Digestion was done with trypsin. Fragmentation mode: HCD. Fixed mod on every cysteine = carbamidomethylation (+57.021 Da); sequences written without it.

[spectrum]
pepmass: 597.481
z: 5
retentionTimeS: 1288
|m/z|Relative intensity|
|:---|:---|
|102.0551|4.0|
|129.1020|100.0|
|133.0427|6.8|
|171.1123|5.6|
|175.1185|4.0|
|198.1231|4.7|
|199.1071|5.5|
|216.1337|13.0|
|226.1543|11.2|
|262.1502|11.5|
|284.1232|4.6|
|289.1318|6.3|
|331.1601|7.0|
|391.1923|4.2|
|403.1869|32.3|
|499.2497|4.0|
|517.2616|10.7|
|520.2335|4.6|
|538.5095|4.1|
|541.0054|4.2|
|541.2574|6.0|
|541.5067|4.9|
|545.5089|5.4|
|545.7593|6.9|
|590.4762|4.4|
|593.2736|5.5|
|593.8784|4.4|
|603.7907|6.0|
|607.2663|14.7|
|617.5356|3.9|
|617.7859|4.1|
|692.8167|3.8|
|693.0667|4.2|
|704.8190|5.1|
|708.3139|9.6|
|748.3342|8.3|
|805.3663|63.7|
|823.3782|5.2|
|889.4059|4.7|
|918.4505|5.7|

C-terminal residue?
Arginine (R).

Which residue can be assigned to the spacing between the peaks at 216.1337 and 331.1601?
Here the gap is 115.0264, a match for aspartate (D) with its residue mass of 115.0269.

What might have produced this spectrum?
SKDSVPKEDGKESTSSDCKLPTSEESR
Confidence: 0.99

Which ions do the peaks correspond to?
175.12 is y1, 262.15 is y2, 391.19 is y3, 520.23 is y4, 607.27 is y5, 708.31 is y6, 805.37 is y7, 403.19 is y7²⁺, 918.45 is y8, 603.79 is y10²⁺, 704.82 is y12²⁺, 748.33 is y13²⁺, 216.13 is b2, 331.16 is b3, 517.26 is b5, 889.41 is b17²⁺, 593.27 is b17³⁺, 198.12 is b2-H2O, 199.11 is b2-NH3, 499.25 is b5-H2O, 823.38 is b16-NH3²⁺, 593.88 is prec-H2O⁵⁺, 226.15 is int. PK, 289.13 is int. CK, 102.06 is immonium E, 133.04 is immonium C(cam)

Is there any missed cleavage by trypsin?
It contains 4, located after K2, K7, K11 and K19.

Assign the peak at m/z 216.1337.
m/z 216.1337 represents b2, namely the first 2 residues (SK), charge 1+.

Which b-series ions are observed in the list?
b2, b3, b5 and b17.